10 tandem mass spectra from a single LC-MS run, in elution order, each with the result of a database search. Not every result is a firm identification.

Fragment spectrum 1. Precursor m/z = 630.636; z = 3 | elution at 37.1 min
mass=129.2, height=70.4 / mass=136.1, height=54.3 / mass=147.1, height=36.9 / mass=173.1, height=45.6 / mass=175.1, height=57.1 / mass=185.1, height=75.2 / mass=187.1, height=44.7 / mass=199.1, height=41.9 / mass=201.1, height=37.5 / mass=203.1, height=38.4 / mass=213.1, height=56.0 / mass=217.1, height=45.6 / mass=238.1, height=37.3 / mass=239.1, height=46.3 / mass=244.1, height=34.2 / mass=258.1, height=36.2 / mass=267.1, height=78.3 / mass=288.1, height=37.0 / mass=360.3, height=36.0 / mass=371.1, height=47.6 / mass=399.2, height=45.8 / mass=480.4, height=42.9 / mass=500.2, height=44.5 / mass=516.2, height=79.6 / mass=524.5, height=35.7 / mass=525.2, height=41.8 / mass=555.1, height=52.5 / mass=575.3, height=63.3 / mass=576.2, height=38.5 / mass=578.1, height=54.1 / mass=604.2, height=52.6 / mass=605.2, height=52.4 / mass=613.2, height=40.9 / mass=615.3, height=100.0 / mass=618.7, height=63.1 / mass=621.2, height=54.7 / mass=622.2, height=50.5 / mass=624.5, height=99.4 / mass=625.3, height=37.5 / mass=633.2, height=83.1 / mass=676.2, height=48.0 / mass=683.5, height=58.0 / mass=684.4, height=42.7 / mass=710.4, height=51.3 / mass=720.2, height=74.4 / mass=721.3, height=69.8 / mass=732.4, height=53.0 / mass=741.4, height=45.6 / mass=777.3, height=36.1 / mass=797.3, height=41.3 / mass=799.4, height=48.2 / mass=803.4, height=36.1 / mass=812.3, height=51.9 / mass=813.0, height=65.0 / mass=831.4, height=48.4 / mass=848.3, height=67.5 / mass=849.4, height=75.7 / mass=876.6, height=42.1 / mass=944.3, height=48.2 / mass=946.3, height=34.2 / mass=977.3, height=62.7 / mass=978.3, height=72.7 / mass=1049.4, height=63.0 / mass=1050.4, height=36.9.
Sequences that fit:
#1 HETSSIYQFSH[Carbamidomethyl]GVANR [0.75]
#2 something unlisted [0.25]
Fragment matches: y(1) at 175.1 | y(3) at 360.3 | y(5) at 516.2 | y(6) at 710.4 | y(7) at 797.3 | y(8) at 944.3 | y(10) 2+ at 618.7 | y(14) 2+ at 812.3 | b(2) at 267.1 | b(8) at 946.3 | a(2) at 239.1 | imm. Y at 136.1

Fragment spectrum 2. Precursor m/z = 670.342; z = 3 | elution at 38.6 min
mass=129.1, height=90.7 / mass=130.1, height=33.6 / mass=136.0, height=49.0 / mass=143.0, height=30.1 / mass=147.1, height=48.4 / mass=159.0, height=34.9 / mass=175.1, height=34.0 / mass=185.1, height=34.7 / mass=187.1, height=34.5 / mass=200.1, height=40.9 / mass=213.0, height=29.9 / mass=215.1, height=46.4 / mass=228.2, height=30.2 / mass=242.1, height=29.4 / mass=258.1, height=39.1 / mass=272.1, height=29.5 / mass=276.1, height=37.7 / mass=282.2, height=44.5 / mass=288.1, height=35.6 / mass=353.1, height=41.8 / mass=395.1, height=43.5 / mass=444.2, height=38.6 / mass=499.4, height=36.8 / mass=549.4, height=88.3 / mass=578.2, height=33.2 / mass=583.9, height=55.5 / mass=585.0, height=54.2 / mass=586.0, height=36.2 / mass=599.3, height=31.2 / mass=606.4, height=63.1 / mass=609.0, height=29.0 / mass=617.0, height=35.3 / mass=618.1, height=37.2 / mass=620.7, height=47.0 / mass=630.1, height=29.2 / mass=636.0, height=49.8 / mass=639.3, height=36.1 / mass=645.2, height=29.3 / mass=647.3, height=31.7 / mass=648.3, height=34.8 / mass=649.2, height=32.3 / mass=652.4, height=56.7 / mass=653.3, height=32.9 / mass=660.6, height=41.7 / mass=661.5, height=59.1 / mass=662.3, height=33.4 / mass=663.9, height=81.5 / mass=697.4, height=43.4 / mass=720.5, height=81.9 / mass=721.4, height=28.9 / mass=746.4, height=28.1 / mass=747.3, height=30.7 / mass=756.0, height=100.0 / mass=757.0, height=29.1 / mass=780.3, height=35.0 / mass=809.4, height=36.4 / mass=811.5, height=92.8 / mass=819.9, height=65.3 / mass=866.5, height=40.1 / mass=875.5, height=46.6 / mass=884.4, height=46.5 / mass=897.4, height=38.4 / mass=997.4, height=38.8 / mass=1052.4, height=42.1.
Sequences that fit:
#1 ELQQALDSQVAEH[Carbamidomethyl]AERK [0.55]
#2 ELQQALDSQVAEHAE[Carbamidomethyl]RK [0.20]
#3 something unlisted [0.25]
These differ only in where the modification sits.
Fragment matches (first sequence): y(1) at 147.1 | y(5) at 697.4 | y(7) at 897.4 | y(10) 2+ at 606.4 | y(11) 2+ at 663.9 | y(12) 2+ at 720.5 | y(13) 2+ at 756.0 | y(14) 2+ at 819.9 | y(15) 2+ at 884.4 | y(1)-H2O at 129.1 | a(2) at 215.1

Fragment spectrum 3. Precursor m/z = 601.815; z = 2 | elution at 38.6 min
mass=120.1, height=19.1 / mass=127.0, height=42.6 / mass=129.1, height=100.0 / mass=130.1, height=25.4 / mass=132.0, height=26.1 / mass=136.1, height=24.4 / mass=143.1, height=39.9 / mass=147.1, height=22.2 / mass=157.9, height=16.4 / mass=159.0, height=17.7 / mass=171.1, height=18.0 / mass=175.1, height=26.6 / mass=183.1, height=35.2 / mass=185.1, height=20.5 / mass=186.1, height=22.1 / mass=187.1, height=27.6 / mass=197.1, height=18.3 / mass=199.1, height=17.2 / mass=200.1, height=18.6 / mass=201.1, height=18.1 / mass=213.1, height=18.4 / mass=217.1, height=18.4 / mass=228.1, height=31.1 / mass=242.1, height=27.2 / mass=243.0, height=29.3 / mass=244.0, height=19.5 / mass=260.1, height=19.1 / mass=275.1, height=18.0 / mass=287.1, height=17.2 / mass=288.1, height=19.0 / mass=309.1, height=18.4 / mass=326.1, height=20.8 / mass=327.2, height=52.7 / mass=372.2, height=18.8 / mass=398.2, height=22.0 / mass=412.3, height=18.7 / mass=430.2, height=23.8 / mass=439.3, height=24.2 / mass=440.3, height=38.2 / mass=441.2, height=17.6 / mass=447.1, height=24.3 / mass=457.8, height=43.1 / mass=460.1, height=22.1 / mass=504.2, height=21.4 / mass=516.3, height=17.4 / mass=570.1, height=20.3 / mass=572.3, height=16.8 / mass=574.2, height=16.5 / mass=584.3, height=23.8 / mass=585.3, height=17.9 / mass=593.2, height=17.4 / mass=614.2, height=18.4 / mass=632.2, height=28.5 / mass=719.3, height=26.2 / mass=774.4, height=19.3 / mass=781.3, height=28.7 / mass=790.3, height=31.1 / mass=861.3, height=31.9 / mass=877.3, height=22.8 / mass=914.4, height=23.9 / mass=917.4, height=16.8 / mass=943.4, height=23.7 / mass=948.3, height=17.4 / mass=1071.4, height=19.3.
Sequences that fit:
#1 KVVID[Carbamidomethyl]NC[Carbamidomethyl]GQL [0.70]
#2 something unlisted [0.30]
Fragment matches: y(1) at 132.0 | y(2) at 260.1 | b(2) at 228.1 | b(3) at 327.2 | b(4) at 440.3 | b(8) at 943.4 | b(9) at 1071.4 | y(2)-H2O at 242.1 | y(2)-NH3 at 243.0 | y(4)-NH3 at 460.1 | y(5)-NH3 at 574.2 | b(3)-H2O at 309.1 | a(2) at 200.1 | a(4) at 412.3

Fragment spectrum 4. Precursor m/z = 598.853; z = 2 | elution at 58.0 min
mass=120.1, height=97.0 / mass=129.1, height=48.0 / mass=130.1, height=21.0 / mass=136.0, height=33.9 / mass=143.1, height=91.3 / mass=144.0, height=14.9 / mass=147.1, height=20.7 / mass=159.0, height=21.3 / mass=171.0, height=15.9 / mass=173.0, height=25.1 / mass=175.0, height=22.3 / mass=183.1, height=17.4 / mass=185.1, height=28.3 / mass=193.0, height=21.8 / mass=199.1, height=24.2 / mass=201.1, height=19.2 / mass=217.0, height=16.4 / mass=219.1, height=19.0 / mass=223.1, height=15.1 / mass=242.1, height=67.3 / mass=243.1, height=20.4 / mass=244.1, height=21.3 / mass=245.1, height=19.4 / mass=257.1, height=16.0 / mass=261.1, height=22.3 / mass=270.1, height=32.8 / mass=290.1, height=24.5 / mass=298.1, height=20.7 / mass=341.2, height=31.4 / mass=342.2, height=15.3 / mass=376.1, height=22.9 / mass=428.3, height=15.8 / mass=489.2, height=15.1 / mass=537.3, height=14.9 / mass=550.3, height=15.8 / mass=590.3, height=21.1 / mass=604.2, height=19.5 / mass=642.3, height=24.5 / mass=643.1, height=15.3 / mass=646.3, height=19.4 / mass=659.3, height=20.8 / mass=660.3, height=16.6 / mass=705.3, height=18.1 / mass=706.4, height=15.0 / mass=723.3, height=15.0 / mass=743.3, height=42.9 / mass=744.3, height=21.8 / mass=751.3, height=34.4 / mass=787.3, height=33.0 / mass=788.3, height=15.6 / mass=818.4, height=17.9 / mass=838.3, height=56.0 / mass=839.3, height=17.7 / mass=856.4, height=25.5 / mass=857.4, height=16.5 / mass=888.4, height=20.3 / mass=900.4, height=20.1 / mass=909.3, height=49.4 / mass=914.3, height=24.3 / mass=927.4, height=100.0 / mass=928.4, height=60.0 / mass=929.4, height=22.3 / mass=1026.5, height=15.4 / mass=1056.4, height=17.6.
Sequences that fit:
#1 [Carbamidomethyl]-IVAITGPEALR [0.80]
#2 something unlisted [0.20]
Fragment matches: y(1) at 175.0 | y(6) at 642.3 | y(7) at 743.3 | y(8) at 856.4 | y(9) at 927.4 | y(10) at 1026.5 | b(1) at 171.0 | b(2) at 270.1 | b(3) at 341.2 | b(8) at 838.3 | b(9) at 909.3 | b(5)-H2O at 537.3 | a(1) at 143.1 | a(2) at 242.1 | y(7) M+1 at 744.3 | b(8) M+1 at 839.3 | y(8) M+1 at 857.4 | y(9) M+1 at 928.4

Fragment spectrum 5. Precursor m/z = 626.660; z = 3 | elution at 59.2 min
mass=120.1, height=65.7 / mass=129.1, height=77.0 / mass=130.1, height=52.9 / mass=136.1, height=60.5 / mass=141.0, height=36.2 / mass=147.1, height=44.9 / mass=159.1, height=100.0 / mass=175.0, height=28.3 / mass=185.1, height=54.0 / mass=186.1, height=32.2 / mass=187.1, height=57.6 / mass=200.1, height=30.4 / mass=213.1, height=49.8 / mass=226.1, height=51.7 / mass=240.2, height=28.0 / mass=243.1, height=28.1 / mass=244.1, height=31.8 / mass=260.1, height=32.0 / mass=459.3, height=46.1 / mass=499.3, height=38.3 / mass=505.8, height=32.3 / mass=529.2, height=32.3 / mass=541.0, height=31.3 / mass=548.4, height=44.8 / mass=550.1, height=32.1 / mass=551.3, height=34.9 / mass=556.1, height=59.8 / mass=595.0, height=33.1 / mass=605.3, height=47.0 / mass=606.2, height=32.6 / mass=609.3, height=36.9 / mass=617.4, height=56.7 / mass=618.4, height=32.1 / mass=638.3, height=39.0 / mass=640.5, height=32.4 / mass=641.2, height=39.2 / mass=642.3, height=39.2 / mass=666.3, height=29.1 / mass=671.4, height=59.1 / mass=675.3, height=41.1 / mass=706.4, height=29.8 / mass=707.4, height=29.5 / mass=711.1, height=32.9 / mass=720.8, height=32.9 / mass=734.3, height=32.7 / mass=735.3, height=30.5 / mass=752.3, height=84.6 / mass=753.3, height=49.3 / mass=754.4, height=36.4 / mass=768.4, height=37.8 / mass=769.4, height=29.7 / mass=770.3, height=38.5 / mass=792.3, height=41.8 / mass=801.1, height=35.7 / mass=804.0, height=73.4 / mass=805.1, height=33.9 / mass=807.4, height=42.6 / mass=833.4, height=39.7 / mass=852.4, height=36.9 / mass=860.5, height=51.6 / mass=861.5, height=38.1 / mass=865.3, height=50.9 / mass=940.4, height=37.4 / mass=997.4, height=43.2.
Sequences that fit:
#1 [Carbamidomethyl]-KVEDLQNELNSYQLK [0.55]
#2 KVE[Carbamidomethyl]DLQNELNSYQLK [0.10]
#3 KVED[Carbamidomethyl]LQNELNSYQLK [0.05]
#4 something unlisted [0.30]
These differ only in where the modification sits.
Fragment matches (first sequence): y(1) at 147.1 | y(2) at 260.1 | y(4) at 551.3 | y(5) at 638.3 | y(6) at 752.3 | y(7) at 865.3 | y(11) 2+ at 675.3 | b(4) at 529.2 | b(6) at 770.3 | y(1)-H2O at 129.1 | y(2)-NH3 at 243.1 | y(11)-H2O 2+ at 666.3 | imm. Y at 136.1 | y(6) M+1 at 753.3

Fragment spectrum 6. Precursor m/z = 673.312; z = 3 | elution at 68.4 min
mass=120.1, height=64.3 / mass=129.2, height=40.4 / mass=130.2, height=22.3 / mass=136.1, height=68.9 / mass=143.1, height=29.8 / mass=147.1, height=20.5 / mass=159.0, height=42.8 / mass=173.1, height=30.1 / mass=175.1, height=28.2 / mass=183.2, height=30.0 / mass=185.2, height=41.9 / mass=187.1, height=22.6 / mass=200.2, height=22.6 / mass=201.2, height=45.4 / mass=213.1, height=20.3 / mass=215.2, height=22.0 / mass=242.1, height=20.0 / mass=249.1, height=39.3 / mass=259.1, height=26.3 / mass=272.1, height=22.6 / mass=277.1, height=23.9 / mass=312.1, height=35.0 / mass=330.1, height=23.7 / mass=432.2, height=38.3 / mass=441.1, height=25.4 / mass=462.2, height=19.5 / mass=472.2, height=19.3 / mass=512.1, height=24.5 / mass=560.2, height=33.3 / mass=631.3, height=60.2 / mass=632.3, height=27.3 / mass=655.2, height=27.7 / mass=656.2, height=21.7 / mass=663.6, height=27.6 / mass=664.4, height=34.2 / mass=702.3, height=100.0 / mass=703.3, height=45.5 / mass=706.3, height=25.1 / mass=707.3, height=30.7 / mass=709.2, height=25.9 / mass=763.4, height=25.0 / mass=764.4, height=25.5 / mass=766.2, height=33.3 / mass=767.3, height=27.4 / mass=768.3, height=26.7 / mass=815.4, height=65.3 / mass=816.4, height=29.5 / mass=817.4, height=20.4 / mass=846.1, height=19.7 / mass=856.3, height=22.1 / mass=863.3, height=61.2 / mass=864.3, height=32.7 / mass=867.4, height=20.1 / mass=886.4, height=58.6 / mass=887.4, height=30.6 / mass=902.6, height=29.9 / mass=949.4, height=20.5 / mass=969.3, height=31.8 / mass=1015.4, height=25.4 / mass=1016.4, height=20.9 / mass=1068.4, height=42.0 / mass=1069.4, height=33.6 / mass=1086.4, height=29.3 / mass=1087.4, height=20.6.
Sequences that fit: no peptide assigned

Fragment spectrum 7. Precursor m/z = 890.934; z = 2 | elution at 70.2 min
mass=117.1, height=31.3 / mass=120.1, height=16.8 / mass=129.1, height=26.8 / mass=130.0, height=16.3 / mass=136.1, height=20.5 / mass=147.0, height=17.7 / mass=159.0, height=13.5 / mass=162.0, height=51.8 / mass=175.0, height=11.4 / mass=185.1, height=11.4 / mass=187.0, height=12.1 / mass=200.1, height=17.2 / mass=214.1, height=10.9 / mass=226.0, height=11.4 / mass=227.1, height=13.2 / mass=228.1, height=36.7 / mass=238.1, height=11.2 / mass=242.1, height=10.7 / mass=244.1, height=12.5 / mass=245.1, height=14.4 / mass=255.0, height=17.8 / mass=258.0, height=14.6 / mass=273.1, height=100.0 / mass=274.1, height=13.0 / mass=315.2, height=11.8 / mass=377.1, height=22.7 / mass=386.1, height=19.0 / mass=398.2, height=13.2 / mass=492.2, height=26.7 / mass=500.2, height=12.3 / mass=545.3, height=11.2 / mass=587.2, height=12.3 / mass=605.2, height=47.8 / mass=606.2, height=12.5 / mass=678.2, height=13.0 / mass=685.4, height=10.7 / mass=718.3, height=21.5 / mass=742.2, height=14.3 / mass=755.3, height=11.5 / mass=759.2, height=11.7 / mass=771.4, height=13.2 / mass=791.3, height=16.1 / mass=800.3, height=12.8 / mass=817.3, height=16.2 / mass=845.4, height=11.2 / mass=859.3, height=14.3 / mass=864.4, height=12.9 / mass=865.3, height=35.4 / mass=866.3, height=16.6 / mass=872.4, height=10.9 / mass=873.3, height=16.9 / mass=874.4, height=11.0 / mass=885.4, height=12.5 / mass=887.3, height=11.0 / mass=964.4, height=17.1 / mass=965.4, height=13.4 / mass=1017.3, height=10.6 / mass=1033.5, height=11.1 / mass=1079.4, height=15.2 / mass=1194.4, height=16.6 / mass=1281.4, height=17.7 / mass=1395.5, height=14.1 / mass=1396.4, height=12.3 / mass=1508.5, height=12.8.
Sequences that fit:
#1 [Carbamidomethyl]-SQLNSDDVFILDTEK [0.70]
#2 something unlisted [0.30]
Fragment matches: y(1) at 147.0 | y(3) at 377.1 | y(4) at 492.2 | y(5) at 605.2 | y(6) at 718.3 | y(7) at 865.3 | y(8) at 964.4 | y(9) at 1079.4 | y(10) at 1194.4 | y(11) at 1281.4 | y(12) at 1395.5 | b(2) at 273.1 | b(3) at 386.1 | b(4) at 500.2 | b(5) at 587.2 | b(7) at 817.3 | y(1)-H2O at 129.1 | y(2)-H2O at 258.0 | b(2)-H2O at 255.0 | b(7)-NH3 at 800.3 | a(1) at 117.1 | a(2) at 245.1 | imm. F at 120.1 | y(5) M+1 at 606.2 | y(7) M+1 at 866.3 | y(8) M+1 at 965.4 | y(12) M+1 at 1396.4

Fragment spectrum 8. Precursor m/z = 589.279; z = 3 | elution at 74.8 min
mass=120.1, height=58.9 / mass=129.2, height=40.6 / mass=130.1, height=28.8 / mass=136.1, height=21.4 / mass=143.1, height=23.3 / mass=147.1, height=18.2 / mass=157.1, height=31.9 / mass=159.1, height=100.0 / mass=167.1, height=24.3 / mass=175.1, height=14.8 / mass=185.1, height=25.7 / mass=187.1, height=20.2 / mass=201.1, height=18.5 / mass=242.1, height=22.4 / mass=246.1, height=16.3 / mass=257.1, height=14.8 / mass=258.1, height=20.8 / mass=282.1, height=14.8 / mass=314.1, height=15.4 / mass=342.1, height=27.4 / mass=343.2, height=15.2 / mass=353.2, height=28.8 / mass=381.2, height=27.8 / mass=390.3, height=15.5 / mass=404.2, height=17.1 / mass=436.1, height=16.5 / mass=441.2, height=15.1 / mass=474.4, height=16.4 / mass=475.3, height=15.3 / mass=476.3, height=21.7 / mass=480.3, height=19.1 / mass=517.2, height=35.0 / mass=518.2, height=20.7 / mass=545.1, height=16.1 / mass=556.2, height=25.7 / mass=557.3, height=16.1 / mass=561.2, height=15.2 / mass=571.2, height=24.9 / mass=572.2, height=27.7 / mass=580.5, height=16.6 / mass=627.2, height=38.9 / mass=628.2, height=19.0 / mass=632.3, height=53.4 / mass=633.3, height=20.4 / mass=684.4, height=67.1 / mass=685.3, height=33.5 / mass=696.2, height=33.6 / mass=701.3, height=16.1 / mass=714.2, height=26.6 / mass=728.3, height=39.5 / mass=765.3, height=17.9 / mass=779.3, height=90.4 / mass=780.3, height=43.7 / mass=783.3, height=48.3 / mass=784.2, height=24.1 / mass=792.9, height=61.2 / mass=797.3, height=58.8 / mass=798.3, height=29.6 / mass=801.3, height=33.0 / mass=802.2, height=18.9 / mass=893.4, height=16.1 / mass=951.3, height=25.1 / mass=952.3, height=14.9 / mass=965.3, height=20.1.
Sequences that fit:
#1 H[Carbamidomethyl]FVDASSWFDLQEK [0.50]
#2 [Carbamidomethyl]-HFVDASSWFDLQEK [0.20]
#3 something unlisted [0.30]
These differ only in where the modification sits.
Fragment matches (first sequence): y(1) at 147.1 | y(3) at 404.2 | y(4) at 517.2 | y(5) at 632.3 | y(6) at 779.3 | y(6) 2+ at 390.3 | y(7) at 965.3 | b(2) at 342.1 | b(3) at 441.2 | b(4) at 556.2 | b(5) at 627.2 | b(6) at 714.2 | b(7) at 801.3 | y(2)-H2O at 258.1 | b(6)-H2O at 696.2 | b(7)-H2O at 783.3 | a(1) at 167.1 | a(2) or b(5) 2+ at 314.1 | imm. F at 120.1 | imm. W at 159.1 | b(5) M+1 at 628.2 | y(5) M+1 at 633.3 | y(6) M+1 at 780.3 | b(7)-H2O M+1 at 784.2 | b(7) M+1 at 802.2

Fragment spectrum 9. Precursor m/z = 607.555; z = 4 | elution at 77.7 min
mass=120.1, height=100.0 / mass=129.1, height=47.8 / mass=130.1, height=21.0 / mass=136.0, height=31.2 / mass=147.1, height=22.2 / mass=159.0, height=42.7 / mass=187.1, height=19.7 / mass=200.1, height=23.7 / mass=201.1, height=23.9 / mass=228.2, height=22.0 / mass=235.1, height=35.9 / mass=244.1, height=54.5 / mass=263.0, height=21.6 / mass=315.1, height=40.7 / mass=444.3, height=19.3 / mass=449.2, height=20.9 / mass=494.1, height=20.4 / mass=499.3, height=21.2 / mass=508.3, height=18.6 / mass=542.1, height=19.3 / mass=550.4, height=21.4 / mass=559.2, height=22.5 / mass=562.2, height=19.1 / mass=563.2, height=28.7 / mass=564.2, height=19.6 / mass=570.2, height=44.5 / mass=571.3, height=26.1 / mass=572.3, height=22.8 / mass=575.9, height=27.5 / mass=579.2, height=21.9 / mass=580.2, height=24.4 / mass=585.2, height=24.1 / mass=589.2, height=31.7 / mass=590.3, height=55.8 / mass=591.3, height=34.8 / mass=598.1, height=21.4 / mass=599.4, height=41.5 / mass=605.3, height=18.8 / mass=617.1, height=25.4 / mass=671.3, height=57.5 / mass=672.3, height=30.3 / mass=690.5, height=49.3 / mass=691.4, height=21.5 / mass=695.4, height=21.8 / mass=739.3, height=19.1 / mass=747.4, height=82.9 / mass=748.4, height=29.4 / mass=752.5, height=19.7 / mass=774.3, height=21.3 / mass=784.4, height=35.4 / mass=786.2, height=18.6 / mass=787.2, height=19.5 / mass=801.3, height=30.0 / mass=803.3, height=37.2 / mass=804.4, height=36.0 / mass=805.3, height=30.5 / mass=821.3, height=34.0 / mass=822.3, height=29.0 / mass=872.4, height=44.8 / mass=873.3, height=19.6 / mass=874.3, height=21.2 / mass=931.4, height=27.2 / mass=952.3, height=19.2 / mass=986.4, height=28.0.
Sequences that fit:
#1 FDKDNGGSLNFDE[Carbamidomethyl]FLTGLRPK [0.65]
#2 FDKDNGGSLNFD[Carbamidomethyl]EFLTGLRPK [0.10]
#3 something unlisted [0.25]
These differ only in where the modification sits.
Fragment matches (first sequence): y(1) at 147.1 | y(2) at 244.1 | y(5) at 570.2 | y(6) at 671.3 | y(7) at 784.4 | y(8) at 931.4 | y(10) 2+ at 617.1 | y(11) 2+ at 690.5 | y(12) 2+ at 747.4 | b(2) at 263.0 | b(8) at 821.3 | b(11) 2+ at 598.1 | y(1)-H2O at 129.1 | b(8)-H2O at 803.3 | b(11)-H2O 2+ at 589.2 | a(2) at 235.1 | imm. F at 120.1 | y(6) M+1 at 672.3

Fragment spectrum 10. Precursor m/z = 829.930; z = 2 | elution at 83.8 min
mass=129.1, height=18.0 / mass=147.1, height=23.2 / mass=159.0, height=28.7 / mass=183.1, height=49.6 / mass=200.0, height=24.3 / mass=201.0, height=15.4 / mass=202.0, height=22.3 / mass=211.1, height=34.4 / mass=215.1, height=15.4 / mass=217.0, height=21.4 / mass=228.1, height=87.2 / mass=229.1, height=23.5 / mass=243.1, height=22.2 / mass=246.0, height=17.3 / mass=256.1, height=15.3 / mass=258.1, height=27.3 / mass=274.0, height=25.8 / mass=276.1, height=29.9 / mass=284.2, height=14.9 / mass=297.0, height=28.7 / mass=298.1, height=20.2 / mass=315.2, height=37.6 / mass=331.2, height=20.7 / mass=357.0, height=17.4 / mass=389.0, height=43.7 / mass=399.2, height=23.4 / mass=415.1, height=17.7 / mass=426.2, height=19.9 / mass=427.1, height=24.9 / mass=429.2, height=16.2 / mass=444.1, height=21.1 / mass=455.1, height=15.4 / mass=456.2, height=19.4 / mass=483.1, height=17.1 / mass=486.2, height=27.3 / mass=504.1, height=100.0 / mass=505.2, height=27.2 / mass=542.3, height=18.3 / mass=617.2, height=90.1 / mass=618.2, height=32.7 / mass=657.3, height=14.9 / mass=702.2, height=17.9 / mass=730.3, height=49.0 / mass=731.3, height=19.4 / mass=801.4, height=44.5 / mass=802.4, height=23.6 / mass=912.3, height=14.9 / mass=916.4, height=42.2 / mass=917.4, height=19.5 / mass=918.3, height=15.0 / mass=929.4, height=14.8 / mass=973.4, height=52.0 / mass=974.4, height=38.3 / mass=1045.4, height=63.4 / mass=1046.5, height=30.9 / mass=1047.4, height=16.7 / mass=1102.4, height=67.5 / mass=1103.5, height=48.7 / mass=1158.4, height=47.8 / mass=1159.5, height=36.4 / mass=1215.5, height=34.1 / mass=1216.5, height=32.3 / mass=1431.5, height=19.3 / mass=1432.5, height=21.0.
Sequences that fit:
#1 LNSELE[Carbamidomethyl]DAIIDLEK [0.35]
#2 LNSELED[Carbamidomethyl]AIIDLEK [0.35]
#3 something unlisted [0.30]
These differ only in where the modification sits.
Fragment matches (first sequence): y(1) at 147.1 | y(2) at 276.1 | y(3) at 389.0 | y(4) at 504.1 | y(5) at 617.2 | y(6) at 730.3 | y(7) at 801.4 | y(8) at 916.4 | y(9) at 1102.4 | y(10) at 1215.5 | y(12) at 1431.5 | b(2) at 228.1 | b(3) at 315.2 | b(4) at 444.1 | b(8) at 929.4 | y(1)-H2O at 129.1 | y(2)-H2O at 258.1 | y(4)-H2O at 486.2 | b(3)-H2O at 297.0 | b(4)-H2O at 426.2 | b(4)-NH3 at 427.1 | b(8)-NH3 at 912.3 | a(2) at 200.0 | y(4) M+1 at 505.2 | y(5) M+1 at 618.2 | y(6) M+1 at 731.3 | y(7) M+1 at 802.4 | y(8) M+1 at 917.4 | y(9) M+1 at 1103.5 | y(10) M+1 at 1216.5 | y(12) M+1 at 1432.5

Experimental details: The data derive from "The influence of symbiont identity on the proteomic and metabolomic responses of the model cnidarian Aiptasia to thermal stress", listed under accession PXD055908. Sample source (organism): Exaiptasia diaphana. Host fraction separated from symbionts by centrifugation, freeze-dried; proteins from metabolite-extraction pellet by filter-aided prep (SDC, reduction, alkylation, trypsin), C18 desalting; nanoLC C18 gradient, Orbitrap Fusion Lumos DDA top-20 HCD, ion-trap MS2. Sample conditions: material: host tissue fraction (symbionts removed). Enzyme used for proteolysis: trypsin. MS2 spectra: HCD, acquired on Orbitrap Fusion Lumos. Low-resolution MS/MS; allow 0.5 m/z on fragment masses.